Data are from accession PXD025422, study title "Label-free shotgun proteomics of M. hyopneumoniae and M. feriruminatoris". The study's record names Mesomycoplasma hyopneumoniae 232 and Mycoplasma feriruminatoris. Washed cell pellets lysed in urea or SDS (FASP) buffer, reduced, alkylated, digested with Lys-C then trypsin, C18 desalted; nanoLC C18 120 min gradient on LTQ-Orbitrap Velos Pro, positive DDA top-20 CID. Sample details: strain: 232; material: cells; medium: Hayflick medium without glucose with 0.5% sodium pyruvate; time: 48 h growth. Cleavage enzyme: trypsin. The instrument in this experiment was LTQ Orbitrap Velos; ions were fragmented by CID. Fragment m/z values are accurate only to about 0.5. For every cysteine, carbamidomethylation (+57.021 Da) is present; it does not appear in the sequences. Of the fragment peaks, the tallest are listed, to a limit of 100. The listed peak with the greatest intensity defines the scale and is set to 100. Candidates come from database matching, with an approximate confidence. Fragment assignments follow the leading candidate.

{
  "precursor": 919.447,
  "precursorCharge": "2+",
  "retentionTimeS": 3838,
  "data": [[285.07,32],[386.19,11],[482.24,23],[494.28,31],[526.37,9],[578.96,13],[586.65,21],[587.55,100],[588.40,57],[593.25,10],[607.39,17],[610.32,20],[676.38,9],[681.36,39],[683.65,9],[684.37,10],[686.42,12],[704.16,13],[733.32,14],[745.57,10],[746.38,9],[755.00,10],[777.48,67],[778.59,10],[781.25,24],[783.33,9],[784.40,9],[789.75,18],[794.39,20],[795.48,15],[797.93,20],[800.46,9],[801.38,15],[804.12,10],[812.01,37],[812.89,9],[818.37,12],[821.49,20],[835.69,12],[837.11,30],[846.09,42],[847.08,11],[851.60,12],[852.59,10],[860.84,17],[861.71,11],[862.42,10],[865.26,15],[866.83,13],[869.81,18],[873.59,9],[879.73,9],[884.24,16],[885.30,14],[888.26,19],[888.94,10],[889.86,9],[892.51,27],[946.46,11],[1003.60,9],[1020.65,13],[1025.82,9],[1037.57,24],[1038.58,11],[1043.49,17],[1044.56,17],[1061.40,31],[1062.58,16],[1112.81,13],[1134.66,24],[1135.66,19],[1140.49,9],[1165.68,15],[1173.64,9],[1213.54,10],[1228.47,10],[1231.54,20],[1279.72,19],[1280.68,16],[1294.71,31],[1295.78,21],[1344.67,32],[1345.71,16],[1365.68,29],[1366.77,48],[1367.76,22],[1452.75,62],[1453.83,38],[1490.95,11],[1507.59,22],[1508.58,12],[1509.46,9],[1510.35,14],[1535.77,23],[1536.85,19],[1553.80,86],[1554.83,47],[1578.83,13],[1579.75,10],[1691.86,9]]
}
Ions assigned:
285.07	b2
386.19	b3
494.28	y4
607.39	y5
676.38	a6
704.16	b6
777.48	y7
778.59	y7 13C
801.38	b7-NH3
818.37	b7
846.09	y15++
892.51	y8
946.46	b8
1020.65	y9
1043.49	b9-H2O
1061.40	b9
1062.58	b9 13C
1134.66	y10
1135.66	y10 13C
1213.54	b11-H2O
1231.54	b11
1294.71	y11
1295.78	y11 13C
1344.67	b12
1345.71	b12 13C
1365.68	y12
1452.75	y13
1453.83	y13 13C
1507.59	b13
1508.58	b13 13C
1535.77	y14-H2O
1536.85	y14-H2O 13C
1553.80	y14
1554.83	y14 13C
1578.83	b14
1579.75	b14 13C
1691.86	b15
Interpretation: FHTSACNQDGLIYAIK, 99%
PTMs: only the fixed ones | Calculated mass: 1836.8829 Da | Share of listed intensity explained: 46% | Cleavages seen: 14 of 15 | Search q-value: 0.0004 | Protein match: Cof-type HAD-IIB family hydrolase (mhp483, Q600H2) | Location: 243-258